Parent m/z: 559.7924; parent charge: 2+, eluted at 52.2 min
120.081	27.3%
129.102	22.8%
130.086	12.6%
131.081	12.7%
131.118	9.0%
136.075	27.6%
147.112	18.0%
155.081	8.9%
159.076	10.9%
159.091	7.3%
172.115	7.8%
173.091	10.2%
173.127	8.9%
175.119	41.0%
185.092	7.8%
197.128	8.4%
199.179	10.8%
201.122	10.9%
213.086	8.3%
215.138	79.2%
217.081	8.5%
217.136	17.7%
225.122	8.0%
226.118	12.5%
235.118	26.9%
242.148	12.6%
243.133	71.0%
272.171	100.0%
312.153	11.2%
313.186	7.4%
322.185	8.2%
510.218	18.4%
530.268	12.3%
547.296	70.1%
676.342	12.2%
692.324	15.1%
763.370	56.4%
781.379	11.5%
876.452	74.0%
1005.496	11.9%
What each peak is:
  120.081 imm(F)
  173.127 internal LS-CO
  175.119 y1
  201.122 internal LS
  215.138 a2
  217.081 internal SE
  225.122 b2-H2O
  226.118 internal PQ
  243.133 b2
  322.185 y2
  530.268 y4-NH3
  547.296 y4
  676.342 y5
  763.370 y6
  876.452 y7
  1005.496 y8
Suggested sequence: LELSEPQFR, almost certain, 99%
Calculated monoisotopic mass: 1117.5768 Da | Matched intensity: 56% | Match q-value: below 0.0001 | Source protein: Autophagy-related protein 2 homolog A (Atg2a, Q6P4T0) | Location: 670-678 | Organism: Mus musculus | Observed mass: 1117.570 Da

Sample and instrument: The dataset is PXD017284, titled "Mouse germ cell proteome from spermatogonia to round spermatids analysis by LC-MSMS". Taxonomy: Mus musculus. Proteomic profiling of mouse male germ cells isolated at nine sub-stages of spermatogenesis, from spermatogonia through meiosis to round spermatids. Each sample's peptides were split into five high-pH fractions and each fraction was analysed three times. The sample: material: male germ cells; fraction: fraction 1. Proteins were cut into peptides with trypsin. Setup: Q Exactive HF, HCD.